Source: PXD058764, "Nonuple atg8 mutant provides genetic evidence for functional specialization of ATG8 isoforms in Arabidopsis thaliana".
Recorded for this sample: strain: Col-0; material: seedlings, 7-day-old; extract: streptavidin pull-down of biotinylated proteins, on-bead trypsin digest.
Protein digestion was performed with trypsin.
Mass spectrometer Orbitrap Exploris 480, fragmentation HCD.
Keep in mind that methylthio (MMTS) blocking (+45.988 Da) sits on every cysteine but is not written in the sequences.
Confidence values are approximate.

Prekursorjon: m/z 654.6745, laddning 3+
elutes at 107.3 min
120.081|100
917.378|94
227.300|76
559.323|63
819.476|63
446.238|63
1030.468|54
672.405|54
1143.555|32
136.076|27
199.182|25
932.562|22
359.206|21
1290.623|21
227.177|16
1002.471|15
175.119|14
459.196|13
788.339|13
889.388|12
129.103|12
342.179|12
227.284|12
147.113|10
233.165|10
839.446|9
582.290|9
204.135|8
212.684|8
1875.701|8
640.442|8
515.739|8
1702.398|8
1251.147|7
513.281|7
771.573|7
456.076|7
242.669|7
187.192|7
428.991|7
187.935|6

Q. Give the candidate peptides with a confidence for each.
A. NREQMEEILFLLSPSR
Reliability: 99%

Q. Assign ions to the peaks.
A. {"120.08": "F immonium", "175.12": "y1", "199.18": "internal IL-CO", "227.18": "internal IL", "342.18": "y3-NH3", "359.21": "y3", "446.24": "y4", "459.20": "b7^2+", "515.74": "b8^2+", "559.32": "y5", "672.41": "y6", "788.34": "b6", "819.48": "y7", "889.39": "a7", "917.38": "b7", "932.56": "y8", "1002.47": "a8", "1030.47": "b8", "1143.56": "b9", "1290.62": "b10"}